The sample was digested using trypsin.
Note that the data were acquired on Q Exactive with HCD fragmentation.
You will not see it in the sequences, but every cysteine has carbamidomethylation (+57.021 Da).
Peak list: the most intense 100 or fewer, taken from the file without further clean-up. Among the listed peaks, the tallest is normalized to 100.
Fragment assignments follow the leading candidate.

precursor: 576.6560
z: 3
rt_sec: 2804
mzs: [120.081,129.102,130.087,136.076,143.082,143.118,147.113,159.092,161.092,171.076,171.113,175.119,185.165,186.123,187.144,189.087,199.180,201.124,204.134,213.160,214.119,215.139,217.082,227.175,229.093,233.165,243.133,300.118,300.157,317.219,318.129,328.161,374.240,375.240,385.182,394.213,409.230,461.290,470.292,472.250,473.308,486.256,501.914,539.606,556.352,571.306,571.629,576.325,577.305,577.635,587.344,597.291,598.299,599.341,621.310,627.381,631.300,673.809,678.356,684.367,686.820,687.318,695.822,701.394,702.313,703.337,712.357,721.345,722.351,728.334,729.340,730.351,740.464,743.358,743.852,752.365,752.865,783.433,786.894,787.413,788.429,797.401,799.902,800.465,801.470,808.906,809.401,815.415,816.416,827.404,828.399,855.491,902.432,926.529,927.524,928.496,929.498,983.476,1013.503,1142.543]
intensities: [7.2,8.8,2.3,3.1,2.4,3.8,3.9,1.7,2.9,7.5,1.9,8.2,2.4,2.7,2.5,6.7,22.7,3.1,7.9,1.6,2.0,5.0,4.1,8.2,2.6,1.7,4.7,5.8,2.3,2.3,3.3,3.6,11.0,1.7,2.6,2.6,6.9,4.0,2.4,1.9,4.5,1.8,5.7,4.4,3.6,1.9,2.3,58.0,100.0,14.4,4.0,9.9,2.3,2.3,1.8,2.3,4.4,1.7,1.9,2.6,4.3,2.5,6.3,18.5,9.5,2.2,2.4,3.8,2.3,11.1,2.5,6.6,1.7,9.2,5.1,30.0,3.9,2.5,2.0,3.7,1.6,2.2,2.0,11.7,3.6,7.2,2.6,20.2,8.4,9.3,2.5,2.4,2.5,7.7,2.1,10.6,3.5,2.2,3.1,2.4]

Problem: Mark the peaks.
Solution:
129.102: y1-H2O+
130.087: y1-NH3+
147.113: y1+
186.123: y2-H2O+
189.087: a2+
204.134: y2+
217.082: b2+
317.219: y3+
318.129: a3+
328.161: internal VNN
374.240: y4+
375.240: y4+ isotope
385.182: internal NNVG
473.308: y5+
486.256: internal EKLD
571.306: b10++
684.367: y7-NH3+
701.394: y7+
783.433: y8-NH3+
797.401: b7-H2O+
800.465: y8+
801.470: y8+ isotope
815.415: b7+
816.416: b7+ isotope
928.496: b8+
929.498: b8+ isotope

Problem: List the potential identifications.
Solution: SEEKLDILVNNVGIGK, firm

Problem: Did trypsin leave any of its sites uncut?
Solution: 1, after K4.

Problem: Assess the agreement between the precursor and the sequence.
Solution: Against the calculated m/z of 576.6561, the error is -0.2 ppm.